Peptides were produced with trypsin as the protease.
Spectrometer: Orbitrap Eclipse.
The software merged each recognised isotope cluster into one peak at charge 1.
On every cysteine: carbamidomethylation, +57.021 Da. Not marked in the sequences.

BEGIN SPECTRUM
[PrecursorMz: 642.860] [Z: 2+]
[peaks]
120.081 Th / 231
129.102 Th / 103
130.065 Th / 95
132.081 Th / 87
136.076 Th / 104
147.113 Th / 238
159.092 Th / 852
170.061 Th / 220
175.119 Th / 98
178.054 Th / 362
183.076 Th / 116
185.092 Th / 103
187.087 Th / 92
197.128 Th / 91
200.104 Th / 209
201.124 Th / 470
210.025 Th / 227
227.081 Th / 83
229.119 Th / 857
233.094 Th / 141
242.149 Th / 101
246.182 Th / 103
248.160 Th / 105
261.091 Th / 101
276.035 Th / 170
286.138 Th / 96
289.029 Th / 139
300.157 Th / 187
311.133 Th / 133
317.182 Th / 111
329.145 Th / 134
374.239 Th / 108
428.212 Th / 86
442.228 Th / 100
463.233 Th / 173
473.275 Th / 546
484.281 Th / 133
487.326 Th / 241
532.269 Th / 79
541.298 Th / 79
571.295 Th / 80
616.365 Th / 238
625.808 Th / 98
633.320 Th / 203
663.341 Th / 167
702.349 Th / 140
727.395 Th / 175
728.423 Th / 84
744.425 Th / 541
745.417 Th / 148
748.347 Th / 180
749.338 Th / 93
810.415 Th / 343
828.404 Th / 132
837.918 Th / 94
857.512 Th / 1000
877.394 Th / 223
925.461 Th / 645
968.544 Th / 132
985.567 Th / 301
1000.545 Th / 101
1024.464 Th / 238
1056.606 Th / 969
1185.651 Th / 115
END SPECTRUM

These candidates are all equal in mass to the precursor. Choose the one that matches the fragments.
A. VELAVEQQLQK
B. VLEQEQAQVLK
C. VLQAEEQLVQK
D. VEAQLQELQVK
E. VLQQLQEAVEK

Select D (VEAQLQELQVK).

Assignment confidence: 0.99
Ions assigned: y1-H2O at 129.102; y1 at 147.113; int(AQ) at 200.104; a2 at 201.124; b2 at 229.119; int(QL) at 242.149; y2 at 246.182; b3 at 300.157; int(EAQ-H2O) at 311.133; int(EAQ) at 329.145; y3 at 374.239; b4 at 428.212; int(EAQL) at 442.228; y8-H2O 2+ at 484.281; y4 at 487.326; b5 at 541.298; y5 at 616.365; y6-NH3 at 727.395; y6 at 744.425; y7 at 857.512; y8-NH3 at 968.544; y8 at 985.567; y9 at 1056.606; y10 at 1185.651